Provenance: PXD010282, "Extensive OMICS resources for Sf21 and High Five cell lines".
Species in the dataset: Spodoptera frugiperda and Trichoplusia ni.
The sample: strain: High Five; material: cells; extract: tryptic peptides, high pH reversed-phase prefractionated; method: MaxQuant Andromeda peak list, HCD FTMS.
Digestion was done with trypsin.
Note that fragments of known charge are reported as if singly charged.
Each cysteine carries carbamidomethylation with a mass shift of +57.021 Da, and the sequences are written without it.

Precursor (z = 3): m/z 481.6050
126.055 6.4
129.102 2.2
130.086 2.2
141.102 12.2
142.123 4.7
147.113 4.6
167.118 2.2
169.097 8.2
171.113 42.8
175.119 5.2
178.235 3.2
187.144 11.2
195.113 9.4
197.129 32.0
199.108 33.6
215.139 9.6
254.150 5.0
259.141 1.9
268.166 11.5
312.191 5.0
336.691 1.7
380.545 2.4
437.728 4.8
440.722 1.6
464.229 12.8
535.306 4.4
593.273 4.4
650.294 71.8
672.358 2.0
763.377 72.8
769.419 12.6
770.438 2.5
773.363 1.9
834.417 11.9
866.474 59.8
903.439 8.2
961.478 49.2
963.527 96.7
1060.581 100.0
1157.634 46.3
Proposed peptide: LTAPPPPPHTSSLK [99%]
Mods: none
Calculated mass: 1441.7929 Da
Matched intensity: 55%
Backbone bonds with an ion: 9 of 13
Protein match: Cyclin-T-like (LOC113504303, A0A7E5WQB7)
Taxon: Trichoplusia ni
Ions assigned:
129.102	y1-H2O
130.086	y1-NH3
141.102	internal AP-CO
147.113	y1
167.118	internal PP-CO
169.097	internal AP
187.144	a2
195.113	internal PP
197.129	b2-H2O
215.139	b2
268.166	b3-H2O
336.691	y6²⁺
535.306	y5
769.419	y7
866.474	y8
963.527	y9
1060.581	y10
1157.634	y11